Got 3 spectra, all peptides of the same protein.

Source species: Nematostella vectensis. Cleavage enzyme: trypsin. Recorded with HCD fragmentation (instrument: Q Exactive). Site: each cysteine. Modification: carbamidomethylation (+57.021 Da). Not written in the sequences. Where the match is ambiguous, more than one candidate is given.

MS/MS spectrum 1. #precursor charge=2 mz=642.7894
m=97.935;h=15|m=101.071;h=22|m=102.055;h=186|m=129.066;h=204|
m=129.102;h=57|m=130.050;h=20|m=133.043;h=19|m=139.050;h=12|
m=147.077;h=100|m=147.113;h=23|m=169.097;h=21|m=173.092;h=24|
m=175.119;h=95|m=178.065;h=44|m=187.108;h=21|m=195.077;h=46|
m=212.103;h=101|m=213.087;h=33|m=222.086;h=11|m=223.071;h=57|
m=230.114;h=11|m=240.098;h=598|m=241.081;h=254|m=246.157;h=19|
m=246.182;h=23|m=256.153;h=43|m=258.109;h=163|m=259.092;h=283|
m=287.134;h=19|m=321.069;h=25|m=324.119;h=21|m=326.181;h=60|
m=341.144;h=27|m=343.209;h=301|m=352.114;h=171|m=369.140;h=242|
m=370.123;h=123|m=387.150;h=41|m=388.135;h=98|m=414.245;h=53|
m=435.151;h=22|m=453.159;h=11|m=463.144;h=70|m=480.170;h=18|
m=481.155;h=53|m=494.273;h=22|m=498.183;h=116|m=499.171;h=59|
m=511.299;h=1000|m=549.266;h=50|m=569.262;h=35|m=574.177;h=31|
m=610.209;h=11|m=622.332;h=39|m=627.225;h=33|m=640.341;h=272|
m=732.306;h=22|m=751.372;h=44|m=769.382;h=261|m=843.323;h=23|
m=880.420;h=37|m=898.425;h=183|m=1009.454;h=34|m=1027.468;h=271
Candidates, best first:
1. EQEEEEPAPAR 0.99
Interpreted peaks:
511.299  y5
240.098  b2-H2O
343.209  y3
259.092  int(EE)
640.341  y6
1027.468  y9
769.382  y7
241.081  b2-NH3
369.140  b3-H2O
102.055  a1
898.425  y8
258.109  b2
370.123  b3-NH3
498.183  b4-H2O
388.135  int(EEE)
175.119  y1
326.181  y3-NH3
499.171  b4-NH3
414.245  y4
751.372  y7-H2O
256.153  y5 2+
387.150  b3
622.332  y6-H2O
880.420  y8-H2O
569.262  y10-H2O 2+
1009.454  y9-H2O
627.225  b5-H2O
101.071  imm Q
494.273  y5-NH3
169.097  int(PA)
246.157  y2
230.114  a2

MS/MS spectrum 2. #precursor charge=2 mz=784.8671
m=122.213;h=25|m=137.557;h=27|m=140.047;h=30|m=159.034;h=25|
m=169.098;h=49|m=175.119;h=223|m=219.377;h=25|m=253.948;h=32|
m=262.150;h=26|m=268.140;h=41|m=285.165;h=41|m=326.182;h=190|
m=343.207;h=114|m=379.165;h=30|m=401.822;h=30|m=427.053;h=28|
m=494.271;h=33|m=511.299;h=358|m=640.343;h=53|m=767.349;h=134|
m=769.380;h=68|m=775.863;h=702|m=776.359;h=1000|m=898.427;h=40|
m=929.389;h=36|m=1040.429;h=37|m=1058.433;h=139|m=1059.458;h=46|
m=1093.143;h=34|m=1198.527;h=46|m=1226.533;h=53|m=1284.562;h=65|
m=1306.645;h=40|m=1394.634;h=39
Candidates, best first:
1. QREQEEEEPAPAR 0.99
Interpreted peaks:
776.359  prec-NH3 2+
775.863  prec-H2O 2+
511.299  y5
175.119  y1
326.182  y3-NH3
1058.433  b8
343.207  y3
769.380  y7
1284.562  y11
1226.533  b10
640.343  y6
169.098  int(PA)
1198.527  a10
285.165  b2
268.140  b2-NH3
898.427  y8
1394.634  b12
1040.429  b8-H2O
929.389  b7
494.271  y5-NH3

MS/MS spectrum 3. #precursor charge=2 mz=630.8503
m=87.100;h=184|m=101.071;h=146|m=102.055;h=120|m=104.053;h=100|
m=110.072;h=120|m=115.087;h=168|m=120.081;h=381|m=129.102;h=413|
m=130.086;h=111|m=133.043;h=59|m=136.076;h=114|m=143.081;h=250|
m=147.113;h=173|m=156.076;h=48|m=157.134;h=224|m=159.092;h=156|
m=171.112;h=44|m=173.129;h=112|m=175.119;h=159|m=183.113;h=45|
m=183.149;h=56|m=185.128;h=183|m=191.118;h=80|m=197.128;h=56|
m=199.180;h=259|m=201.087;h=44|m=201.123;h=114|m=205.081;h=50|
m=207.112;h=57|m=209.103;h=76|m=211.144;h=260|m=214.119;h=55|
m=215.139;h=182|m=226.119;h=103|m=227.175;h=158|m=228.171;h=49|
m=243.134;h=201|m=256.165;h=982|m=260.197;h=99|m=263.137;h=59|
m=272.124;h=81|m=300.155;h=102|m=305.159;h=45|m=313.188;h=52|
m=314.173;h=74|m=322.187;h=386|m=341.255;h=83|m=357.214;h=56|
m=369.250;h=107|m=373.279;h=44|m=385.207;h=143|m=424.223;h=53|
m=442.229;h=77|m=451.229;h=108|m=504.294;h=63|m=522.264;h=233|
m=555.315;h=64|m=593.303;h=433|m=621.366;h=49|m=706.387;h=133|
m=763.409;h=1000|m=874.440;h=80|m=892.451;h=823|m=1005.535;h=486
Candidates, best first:
1. AAILEGLAAEFR 0.99
Interpreted peaks:
763.409  y7
256.165  b3
892.451  y8
1005.535  y9
593.303  y5
322.187  y2
120.081  imm F
199.180  int(IL-CO)
143.081  b2
522.264  y4
157.134  int(AI-CO)
243.134  int(LE)
185.128  int(AI)
215.139  int(LE-CO)
115.087  a2
175.119  y1
227.175  int(IL)
385.207  int(LAAE)
706.387  y6
102.055  imm E
451.229  y3
369.250  b4
300.155  int(LEG)
341.255  a4
272.124  int(AAE)
874.440  y8-H2O
555.315  b6
313.188  int(GLAA)
228.171  a3
305.159  y2-NH3
171.112  int(GL)
201.087  int(AE)

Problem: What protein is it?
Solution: Uncharacterized protein (NEMVEDRAFT_v1g233305, A7SK16).

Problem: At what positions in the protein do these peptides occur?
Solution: QREQEEEEPAPAR (32-44), EQEEEEPAPAR (34-44), AAILEGLAAEFR (209-220).

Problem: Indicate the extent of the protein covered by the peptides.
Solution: 25 of the 446 residues, or 6%.